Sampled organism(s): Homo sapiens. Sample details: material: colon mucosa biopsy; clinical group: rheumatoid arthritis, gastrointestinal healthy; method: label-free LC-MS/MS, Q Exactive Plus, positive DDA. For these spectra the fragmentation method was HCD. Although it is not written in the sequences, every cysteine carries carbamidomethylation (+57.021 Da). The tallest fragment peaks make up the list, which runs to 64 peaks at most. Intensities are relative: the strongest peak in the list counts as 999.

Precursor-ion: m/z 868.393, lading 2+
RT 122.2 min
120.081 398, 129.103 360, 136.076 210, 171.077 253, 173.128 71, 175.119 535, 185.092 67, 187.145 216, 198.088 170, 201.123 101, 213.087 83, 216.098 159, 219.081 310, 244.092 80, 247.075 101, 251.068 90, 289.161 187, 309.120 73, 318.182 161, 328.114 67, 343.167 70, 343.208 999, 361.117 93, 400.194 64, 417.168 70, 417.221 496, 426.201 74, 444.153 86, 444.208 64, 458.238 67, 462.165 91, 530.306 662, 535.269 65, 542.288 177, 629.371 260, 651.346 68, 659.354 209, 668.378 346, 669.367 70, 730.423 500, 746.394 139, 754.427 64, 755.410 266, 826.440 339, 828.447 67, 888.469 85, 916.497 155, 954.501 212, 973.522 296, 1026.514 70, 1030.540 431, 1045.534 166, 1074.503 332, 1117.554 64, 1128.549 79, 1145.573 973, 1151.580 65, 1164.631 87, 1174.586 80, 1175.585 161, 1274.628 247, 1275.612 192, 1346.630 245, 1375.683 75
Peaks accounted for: 175.119 = y1; 289.161 = y2; 417.221 = y3; 530.306 = y4; 629.371 = y5; 730.423 = y6; 916.497 = y7; 973.522 = y8; 1030.540 = y9; 1145.573 = y10; 1274.628 = y11; 247.075 = b2; 361.117 = b3; 462.165 = b4; 400.194 = y3-NH3; 1128.549 = y10-NH3; 444.153 = b4-H2O; 219.081 = a2; 173.128 = int. TV-CO; 198.088 = int. NT-H2O; 201.123 = int. TV; 216.098 = int. NT
Candidates:
1. DMNTEN[+0.9840]GGWTVIQNR (confidence 99%)
PTMs: deamidation on N6 | Chemical formula: C71H110N22O27S | Calculated mass: 1734.7631 Da | Intensity explained: 46% | Source protein: Fibrinogen beta chain (FGB, P02675) | Residues: 271-285 | Species: Homo sapiens | Measured neutral mass: 1734.771 Da